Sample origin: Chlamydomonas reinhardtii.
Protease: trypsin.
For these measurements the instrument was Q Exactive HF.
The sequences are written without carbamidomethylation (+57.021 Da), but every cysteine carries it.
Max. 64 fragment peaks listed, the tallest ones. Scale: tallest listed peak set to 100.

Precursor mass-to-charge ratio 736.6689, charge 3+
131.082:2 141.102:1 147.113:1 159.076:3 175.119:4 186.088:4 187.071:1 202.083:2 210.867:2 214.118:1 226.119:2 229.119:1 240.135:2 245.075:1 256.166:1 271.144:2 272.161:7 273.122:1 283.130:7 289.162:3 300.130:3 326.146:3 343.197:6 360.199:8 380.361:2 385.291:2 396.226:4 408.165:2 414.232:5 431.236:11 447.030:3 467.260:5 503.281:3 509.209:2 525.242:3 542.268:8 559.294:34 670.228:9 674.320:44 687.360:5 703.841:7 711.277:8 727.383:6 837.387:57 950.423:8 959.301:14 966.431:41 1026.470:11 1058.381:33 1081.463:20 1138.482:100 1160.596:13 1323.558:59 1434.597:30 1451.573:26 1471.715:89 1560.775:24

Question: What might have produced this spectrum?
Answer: SALAAANSAQGQGDEYDQAANR
Posterior probability: 99%

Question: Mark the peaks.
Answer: 131.082 a2+, 159.076 b2+, 175.119 y1+, 186.088 int AN, 202.083 int NS, 214.118 int AAA, 245.075 int DE, 256.166 int ALA, 272.161 b3+, 273.122 int ANS, 289.162 y2+, 343.197 b4+, 360.199 y3+, 396.226 b5-H2O+, 414.232 b5+, 431.236 y4+, 467.260 b6-H2O+, 542.268 y5-NH3+, 559.294 y5+, 674.320 y6+, 837.387 y7+, 966.431 y8+, 1081.463 y9+, 1138.482 y10+, 1323.558 y12+, 1434.597 y13-NH3+

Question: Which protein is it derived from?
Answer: ATP synthase F1 complex delta/epsilon subunit N-terminal domain-containing protein (CHLRE_11g467707v5, A8J9X1), residues 164 to 185.

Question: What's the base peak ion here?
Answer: m/z 1138.482 is identified as y10+, representing the last 10 residues (GDEYDQAANR), charge 1+.

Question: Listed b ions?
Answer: b2, b3, b4 and b5.